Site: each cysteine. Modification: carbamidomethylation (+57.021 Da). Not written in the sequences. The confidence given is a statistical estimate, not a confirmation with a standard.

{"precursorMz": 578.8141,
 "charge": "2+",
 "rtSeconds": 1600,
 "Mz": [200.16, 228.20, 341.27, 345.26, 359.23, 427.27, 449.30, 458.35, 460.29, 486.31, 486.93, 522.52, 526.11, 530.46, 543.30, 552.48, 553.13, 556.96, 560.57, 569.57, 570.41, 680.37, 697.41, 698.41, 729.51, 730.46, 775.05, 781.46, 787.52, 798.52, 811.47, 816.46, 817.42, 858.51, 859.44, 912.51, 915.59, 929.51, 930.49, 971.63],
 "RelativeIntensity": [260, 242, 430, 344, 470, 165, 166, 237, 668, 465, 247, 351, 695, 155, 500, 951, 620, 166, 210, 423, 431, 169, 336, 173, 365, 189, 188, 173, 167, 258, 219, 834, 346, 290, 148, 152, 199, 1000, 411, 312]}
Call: NLINEITPDK [0.90]
Modifications: none | Error: +0.1 ppm | Intensity explained: 46% | Bonds covered: 4 of 9 | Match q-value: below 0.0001 | Neutral mass: 1155.614 Da | Order not shown by the fragments: N1-L2, N4-I6, P8-K10
Fragment annotation:
* 359.23 = y3
* 460.29 = y4
* 816.46 = y7
* 929.51 = y8
* 228.20 = b2
* 341.27 = b3
* 697.41 = b6
* 798.52 = b7
* 912.51 = y8-NH3
* 680.37 = b6-NH3
* 781.46 = b7-NH3
* 200.16 = a2
* 427.27 = a4
* 569.57 = prec-H2O 2+
* 698.41 = b6 isotope
* 817.42 = y7 isotope
* 930.49 = y8 isotope

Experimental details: Biological source: Eubacterium limosum. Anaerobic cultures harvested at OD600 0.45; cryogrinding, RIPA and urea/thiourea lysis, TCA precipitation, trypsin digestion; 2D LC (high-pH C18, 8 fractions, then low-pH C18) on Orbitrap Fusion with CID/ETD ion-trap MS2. Conditions of this sample: strain: ATCC 8486; material: cells; medium: defined medium with 50 mM proline betaine; treatment: growth substrate proline betaine. The digesting enzyme was trypsin. MS used: Orbitrap Fusion. The fragment scans are low resolution (about ±0.5 m/z).